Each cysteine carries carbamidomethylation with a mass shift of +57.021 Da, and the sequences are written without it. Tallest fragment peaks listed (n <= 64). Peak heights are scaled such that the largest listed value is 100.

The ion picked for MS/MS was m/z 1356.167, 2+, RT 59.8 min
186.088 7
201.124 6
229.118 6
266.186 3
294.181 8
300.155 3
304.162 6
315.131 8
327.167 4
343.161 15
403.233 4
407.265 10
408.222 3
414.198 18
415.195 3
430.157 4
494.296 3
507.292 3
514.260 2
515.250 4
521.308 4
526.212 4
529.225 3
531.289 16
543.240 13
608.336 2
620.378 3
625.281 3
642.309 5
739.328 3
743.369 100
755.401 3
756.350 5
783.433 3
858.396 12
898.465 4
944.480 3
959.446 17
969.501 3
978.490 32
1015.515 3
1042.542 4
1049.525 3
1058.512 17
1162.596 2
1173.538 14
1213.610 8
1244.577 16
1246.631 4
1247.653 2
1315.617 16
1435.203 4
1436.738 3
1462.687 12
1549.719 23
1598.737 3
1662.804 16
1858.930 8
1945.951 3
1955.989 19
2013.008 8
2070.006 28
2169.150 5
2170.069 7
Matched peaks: 186.088 (NA internal) | 201.124 (a2) | 229.118 (b2) | 294.181 (PPV internal) | 300.155 (AEV internal) | 304.162 (y2) | 315.131 (NAE internal) | 343.161 (b3) | 403.233 (y3) | 407.265 (PPVL internal) | 414.198 (b4) | 494.296 (PPVLS internal) | 514.260 (y4-17) | 515.250 (a5) | 526.212 (b5-17) | 531.289 (y4) | 543.240 (b5) | 625.281 (b6-17) | 642.309 (b6) | 739.328 (b8-17) | 743.369 (y6) | 756.350 (b8) | 858.396 (y7) | 959.446 (y8) | 978.490 (y18^2) | 1049.525 (b11) | 1058.512 (y9) | 1173.538 (y10) | 1244.577 (y11) | 1315.617 (y12) | 1462.687 (y13) | 1549.719 (y14) | 1662.804 (y15) | 1858.930 (y17) | 1955.989 (y18) | 2013.008 (y19) | 2070.006 (y20)
Peptide call: DINAEVGGPPVLSFAADVTDPDQVER, confident
Explained intensity: 84%; Cleavages seen: 21 of 25; Source protein: 3-oxacyl-ACP reductase (FRAAL0883, Q0RSB4); Position in protein: 39-64; Species: Frankia alni; Measured neutral mass: 2710.319 Da; Residues the ladder does not order: D1-I2, P10-V11, P21-D22, E25-R26

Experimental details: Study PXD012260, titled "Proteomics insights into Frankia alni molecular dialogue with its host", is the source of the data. The sample was taken from Frankia alni ACN14a. Sample details: strain: ACN14a. Enzyme used for proteolysis: trypsin. Recorded on Q Exactive.